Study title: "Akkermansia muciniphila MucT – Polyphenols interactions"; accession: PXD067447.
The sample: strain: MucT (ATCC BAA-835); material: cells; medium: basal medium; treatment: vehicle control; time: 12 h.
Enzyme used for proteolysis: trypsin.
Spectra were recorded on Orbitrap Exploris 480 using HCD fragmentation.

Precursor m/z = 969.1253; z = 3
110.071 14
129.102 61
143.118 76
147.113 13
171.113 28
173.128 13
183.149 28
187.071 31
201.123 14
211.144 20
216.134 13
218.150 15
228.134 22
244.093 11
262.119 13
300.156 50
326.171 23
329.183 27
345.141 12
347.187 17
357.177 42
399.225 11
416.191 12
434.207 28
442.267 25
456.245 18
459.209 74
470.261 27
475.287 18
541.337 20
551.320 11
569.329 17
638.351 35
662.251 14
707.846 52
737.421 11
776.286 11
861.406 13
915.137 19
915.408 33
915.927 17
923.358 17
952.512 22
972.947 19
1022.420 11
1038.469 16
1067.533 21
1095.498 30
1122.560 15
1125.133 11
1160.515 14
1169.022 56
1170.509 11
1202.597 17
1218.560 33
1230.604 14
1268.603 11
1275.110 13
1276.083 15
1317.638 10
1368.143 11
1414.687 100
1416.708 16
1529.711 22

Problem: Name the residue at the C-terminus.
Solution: K, lysine.

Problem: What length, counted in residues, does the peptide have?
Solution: Peptide length = 26 residues.

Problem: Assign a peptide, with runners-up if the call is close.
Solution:
* GIGELVFNMDATQDPSYDNTVYKEAK	99%

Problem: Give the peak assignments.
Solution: y1-H2O+ (129.102), a2+ (143.118), y1+ (147.113), b2+ (171.113), GE internal (187.071), y2-NH3+ (201.123), y2+ (218.150), b3+ (228.134), QD internal (244.093), FN internal (262.119), IGE internal (300.156), y3-H2O+ (329.183), TQD internal (345.141), b4+ (357.177), GELV internal (399.225), a5+ (442.267), b5+ (470.261), y4+ (475.287), a6+ (541.337), b6-H2O+ (551.320), b6+ (569.329), y5+ (638.351), y12++ (707.846), y6+ (737.421), y8+ (952.512), y17++ (972.947), y18++ (1038.469), y9+ (1067.533), y19++ (1095.498), y20-NH3++ (1160.515), y20++ (1169.022), y21++ (1218.560), y10+ (1230.604), y22++ (1275.110), y11+ (1317.638), y24++ (1368.143), y12+ (1414.687), y13+ (1529.711)

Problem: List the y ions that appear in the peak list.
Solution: y1, y2, y4, y5, y6, y8, y9, y10, y11, y12, y13, y17, y18, y19, y20, y21, y22 and y24.